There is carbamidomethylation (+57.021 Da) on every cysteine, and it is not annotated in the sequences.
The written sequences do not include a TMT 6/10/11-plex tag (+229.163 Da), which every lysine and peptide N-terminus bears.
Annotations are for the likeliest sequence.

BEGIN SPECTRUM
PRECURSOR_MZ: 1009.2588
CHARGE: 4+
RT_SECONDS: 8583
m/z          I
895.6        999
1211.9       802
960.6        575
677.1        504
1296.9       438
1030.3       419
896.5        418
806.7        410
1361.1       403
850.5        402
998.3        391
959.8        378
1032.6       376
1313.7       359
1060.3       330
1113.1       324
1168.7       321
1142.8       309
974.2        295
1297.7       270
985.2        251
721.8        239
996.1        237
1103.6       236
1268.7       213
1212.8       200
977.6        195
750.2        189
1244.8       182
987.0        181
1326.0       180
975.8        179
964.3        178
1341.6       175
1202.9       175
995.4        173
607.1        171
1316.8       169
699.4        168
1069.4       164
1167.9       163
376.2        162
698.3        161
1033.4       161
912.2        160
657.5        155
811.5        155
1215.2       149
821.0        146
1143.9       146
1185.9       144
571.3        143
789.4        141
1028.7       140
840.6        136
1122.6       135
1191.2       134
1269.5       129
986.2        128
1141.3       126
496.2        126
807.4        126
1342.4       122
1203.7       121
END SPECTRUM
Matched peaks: y7 at 698.3, y8 at 811.5, y12 at 1268.7, y15++ at 789.4, y17++ at 895.6, y18++ at 959.8, y19++ at 995.4, y20++ at 1060.3, y21++ at 1103.6, y22++ at 1167.9, y23++ at 1211.9, y25++ at 1296.9, b4 at 699.4, b7 at 1028.7, b10 at 1313.7, b20++ at 1122.6
Peptide candidates:
* LQDISELLATGAGLSESEAEPDGDHNITELPQAVAGR picked at isotope +1 - likely
Precursor neutral mass: 4033.006 Da (M+1 peak)

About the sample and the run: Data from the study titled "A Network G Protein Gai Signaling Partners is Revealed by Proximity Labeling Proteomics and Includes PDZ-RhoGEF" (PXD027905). The biological material was derived from Homo sapiens. Protease for the digest: trypsin. Note that the data were acquired on Orbitrap Fusion with CID fragmentation. MS2 resolution: low (0.5 m/z tolerance).